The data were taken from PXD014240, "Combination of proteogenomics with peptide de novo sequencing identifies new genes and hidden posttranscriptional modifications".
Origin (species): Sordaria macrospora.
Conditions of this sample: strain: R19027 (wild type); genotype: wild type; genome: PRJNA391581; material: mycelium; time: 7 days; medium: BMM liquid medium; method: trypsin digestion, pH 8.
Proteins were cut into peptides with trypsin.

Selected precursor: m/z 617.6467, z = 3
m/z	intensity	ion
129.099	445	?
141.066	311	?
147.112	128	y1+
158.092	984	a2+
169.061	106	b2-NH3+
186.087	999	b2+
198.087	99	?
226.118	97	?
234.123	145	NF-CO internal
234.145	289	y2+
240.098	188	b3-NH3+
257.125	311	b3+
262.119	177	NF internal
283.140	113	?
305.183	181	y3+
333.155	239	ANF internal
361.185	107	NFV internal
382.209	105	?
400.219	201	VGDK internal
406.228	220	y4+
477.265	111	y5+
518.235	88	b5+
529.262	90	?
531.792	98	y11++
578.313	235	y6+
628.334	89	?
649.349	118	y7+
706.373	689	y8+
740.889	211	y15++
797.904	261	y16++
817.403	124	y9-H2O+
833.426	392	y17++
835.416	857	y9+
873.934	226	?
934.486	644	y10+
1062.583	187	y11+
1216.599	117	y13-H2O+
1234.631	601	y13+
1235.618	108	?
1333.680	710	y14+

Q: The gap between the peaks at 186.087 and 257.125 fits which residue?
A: Here the gap is 71.038, a match for alanine (A) with its residue mass of 71.037.

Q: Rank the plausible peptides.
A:
1. NAANFVGDKVQ[Deamidated]GATATASK, almost certain

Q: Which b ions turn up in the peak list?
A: b2, b3 and b5.